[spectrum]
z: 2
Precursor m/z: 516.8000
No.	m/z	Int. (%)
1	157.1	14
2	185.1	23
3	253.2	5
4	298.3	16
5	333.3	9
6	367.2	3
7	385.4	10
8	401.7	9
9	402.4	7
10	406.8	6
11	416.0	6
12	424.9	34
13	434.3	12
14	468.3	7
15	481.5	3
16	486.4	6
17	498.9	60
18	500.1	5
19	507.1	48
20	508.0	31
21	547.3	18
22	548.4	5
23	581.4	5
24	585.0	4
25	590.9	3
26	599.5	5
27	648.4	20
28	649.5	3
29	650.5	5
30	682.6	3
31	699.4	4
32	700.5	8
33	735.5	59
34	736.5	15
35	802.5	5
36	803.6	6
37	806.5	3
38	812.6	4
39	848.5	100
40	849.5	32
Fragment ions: a(2) (157.1) | b(2) (185.1) | b(3) (298.3) | y(3) (333.3) | b(4)-H2O (367.2) | b(4) (385.4) | y(8)^2 (424.9) | y(4) (434.3) | b(5)-H2O (468.3) | y(9)^2 (481.5) | b(5) (486.4) | y(5) (547.3) | y(5) iso1 (548.4) | b(6)-H2O (581.4) | b(6) (599.5) | y(6) (648.4) | y(6) iso1 (649.5) | b(7)-H2O (682.6) | b(7) (700.5) | y(7) (735.5) | y(7) iso1 (736.5) | y(8) (848.5) | y(8) iso1 (849.5)
Sequence: AIISTITDAK, 0.99
Modified residues: none; Molecular formula: C45H81N11O16; Calculated monoisotopic mass: 1031.5863 Da; Order not fixed by the main ion series: D8-K10

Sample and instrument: The study covers Bathymodiolus thermophilus and Bathymodiolus azoricus. Conditions of this sample: material: gill tissue. The protein sample was treated with trypsin for digestion. Expect fragment mass errors of up to 0.5 m/z.